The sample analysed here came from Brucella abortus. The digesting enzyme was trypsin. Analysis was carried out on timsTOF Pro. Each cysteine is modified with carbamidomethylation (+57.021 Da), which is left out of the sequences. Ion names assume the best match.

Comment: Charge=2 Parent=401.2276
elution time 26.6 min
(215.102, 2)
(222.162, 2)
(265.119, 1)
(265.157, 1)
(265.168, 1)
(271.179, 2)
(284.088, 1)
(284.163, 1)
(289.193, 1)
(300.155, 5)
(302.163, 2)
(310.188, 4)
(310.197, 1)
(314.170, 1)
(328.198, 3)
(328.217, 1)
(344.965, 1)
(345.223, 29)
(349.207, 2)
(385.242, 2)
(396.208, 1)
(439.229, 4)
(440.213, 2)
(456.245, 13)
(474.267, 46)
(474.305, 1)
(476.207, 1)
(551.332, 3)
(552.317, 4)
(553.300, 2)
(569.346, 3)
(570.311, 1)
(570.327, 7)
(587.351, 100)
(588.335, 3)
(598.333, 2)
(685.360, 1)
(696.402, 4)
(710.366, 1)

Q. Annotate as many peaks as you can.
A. y5 at 587.351, y4 at 474.267, y3 at 345.223, y5-NH3 at 570.327, int(LEG) at 300.155, y5-H2O at 569.346, y3-NH3 at 328.198, y2-NH3 at 271.179, b2 at 215.102

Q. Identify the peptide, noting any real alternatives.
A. DVLEGIR
Conf.: probable